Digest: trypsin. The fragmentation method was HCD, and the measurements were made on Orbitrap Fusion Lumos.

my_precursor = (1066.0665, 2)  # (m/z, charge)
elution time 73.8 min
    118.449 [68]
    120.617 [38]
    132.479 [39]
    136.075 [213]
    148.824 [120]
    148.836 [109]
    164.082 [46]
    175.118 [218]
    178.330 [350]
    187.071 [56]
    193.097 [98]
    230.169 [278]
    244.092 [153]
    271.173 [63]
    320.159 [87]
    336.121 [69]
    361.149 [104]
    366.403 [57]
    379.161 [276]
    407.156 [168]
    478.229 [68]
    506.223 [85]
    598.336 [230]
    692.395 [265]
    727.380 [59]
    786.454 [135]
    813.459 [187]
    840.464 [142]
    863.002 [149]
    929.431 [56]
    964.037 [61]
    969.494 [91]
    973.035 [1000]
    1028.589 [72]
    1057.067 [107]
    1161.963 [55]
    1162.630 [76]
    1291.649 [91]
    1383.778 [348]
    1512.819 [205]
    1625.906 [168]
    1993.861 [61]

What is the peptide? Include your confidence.
ADGYVLEGK(tmt)ELEFYLR
Probability correct: 99%
Competing matches: none found

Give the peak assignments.
136.075	Y immonium
175.118	y(1)
187.071	b(2)
230.169	tag ion
244.092	b(3)
271.173	y(2)-17
320.159	internal-GYV
336.121	internal-DGY
379.161	a(4)
407.156	b(4)
478.229	a(5)
506.223	b(5)
598.336	y(4)
692.395	y(9)^2
727.380	y(5)
813.459	y(11)^2
840.464	y(6)
863.002	y(12)^2
964.037	y(14)-18^2
969.494	y(7)
973.035	y(14)^2
1057.067	prec-18^2
1162.630	b(9)
1383.778	y(9)
1512.819	y(10)
1625.906	y(11)